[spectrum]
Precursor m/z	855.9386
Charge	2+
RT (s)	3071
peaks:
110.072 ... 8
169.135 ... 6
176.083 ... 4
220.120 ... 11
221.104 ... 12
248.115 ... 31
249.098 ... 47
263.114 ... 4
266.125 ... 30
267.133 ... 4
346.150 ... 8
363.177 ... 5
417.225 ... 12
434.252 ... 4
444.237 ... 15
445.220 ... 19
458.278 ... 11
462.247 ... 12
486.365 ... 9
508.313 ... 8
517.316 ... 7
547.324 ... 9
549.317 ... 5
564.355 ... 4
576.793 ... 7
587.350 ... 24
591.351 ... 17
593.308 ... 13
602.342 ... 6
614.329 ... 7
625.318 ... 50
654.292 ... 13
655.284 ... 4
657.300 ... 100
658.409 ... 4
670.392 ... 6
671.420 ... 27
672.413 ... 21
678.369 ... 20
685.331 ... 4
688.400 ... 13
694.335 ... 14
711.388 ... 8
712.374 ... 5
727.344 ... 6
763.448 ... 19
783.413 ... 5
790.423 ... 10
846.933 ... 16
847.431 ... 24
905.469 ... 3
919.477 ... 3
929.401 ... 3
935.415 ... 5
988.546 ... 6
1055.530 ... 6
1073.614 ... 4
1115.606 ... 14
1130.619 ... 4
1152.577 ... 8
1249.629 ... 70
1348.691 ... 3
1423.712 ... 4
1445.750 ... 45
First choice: QHPVPPPAQ[+0.9840]NQNQVR
Reliability: long shot
Other possibilities: QHPVPPPAQNQ[+0.9840]NQVR, long shot; QHPVPPPAQNQNQ[+0.9840]VR, long shot; QHPVPPPAQN[+0.9840]QNQVR, long shot
The peaks do not settle the modification site.
Ions assigned for the leading candidate: 110.072 -> imm(H); 248.115 -> b2-H2O; 249.098 -> b2-NH3; 266.125 -> b2; 346.150 -> b3-NH3; 363.177 -> b3; 434.252 -> a4; 444.237 -> b4-H2O; 445.220 -> b4-NH3; 462.247 -> b4; 576.793 -> y10^2+; 625.318 -> y11^2+; 846.933 -> p-H2O^2+; 847.431 -> p-NH3^2+; 1055.530 -> y9; 1152.577 -> y10; 1249.629 -> y11; 1348.691 -> y12; 1445.750 -> y13

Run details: Sample source (organism): Homo sapiens. The sample: material: cells; extract: HLA class I bound peptides (immunoprecipitation); fraction: SCX fraction 2. The method of fragmentation was HCD.